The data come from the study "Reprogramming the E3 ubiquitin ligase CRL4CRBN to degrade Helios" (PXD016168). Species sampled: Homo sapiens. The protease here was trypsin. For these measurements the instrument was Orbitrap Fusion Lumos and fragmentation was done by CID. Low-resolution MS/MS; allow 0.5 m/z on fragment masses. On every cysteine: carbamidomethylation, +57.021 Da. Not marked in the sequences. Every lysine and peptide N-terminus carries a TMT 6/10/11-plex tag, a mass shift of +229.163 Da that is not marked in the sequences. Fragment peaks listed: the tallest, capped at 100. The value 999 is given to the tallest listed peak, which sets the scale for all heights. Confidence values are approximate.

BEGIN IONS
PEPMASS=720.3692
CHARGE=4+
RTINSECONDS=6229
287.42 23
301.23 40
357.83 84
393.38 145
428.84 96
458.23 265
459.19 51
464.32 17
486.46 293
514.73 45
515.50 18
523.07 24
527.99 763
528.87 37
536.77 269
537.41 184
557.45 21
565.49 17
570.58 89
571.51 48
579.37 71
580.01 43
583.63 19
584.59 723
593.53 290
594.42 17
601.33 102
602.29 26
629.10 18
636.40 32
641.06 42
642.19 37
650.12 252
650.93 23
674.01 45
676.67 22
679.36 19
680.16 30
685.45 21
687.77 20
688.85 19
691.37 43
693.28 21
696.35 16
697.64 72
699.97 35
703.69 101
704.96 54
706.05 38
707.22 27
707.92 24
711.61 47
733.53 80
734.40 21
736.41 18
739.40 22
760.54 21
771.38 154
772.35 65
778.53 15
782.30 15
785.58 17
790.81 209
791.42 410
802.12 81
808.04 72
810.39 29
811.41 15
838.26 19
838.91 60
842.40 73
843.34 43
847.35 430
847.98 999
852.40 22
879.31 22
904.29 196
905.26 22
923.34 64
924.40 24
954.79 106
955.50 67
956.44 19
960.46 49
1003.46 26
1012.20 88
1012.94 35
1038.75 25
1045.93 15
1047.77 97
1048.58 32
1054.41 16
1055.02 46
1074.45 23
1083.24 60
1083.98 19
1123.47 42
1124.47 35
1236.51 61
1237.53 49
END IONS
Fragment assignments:
* 458.23 = y4
* 771.38 = y7 +PTD
* 842.40 = y8 +A
* 955.50 = y9 +L
* 704.96 = y14++
* 733.53 = y15++ +G
* 847.35 = y17++ +IN(+0.98)
* 904.29 = y18++ +I
* 954.79 = y19++ +T
* 1012.20 = y20++ +D
* 1047.77 = y21++ +A
* 1083.24 = y22++ +A
* 601.33 = b3 +FSH
* 357.83 = b4++ +L
* 393.38 = b5++ +A
* 428.84 = b6++ +A
* 486.46 = b7++ +D
* 536.77 = b8++ +T
* 593.53 = b9++ +I
* 650.12 = b10++ +I
* 703.69 = b19+++
* 527.99 = y16+++ or b8-H2O++
* 790.81 = y16++ or b14-H2O++
* 459.19 = y4 isotope
* 602.29 = b3 isotope
* 772.35 = y7 isotope
* 843.34 = y8 isotope
* 956.44 = y9 isotope
Best match: FSHLAADTIIN(+0.98)GGATSHLAPTDPADR, good
Bonds covered: 14 of 25 | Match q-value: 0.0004 | From protein: Huntingtin-interacting protein 1-related protein (HIP1R, O75146) | Organism: Homo sapiens | Neutral mass: 2877.448 Da | Residues the ladder does not order: F1-H3, G13-H17, P20-D22, P23-R26